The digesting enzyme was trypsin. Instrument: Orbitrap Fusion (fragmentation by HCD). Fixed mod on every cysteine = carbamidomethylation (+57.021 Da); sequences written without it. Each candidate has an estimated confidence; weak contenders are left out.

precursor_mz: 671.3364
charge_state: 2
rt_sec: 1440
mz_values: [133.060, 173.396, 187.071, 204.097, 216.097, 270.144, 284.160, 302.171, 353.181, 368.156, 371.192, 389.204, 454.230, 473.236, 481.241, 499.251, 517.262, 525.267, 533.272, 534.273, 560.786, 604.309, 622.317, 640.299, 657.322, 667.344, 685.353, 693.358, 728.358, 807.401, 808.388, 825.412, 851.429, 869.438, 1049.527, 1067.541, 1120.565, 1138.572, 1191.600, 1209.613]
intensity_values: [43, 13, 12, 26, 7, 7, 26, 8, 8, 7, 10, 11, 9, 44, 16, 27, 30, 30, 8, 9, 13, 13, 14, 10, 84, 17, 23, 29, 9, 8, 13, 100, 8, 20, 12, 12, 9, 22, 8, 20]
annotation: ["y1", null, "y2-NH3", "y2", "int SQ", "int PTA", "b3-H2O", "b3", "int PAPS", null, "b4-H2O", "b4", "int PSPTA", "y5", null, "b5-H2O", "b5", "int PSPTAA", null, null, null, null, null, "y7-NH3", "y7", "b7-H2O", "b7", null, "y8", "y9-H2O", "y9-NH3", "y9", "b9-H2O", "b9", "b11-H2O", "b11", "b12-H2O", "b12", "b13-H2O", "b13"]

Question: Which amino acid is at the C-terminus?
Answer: N, that is, asparagine.

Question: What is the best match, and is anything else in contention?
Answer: TSLSQPAPSPTAAN
Match confidence: very high
Alternatives: -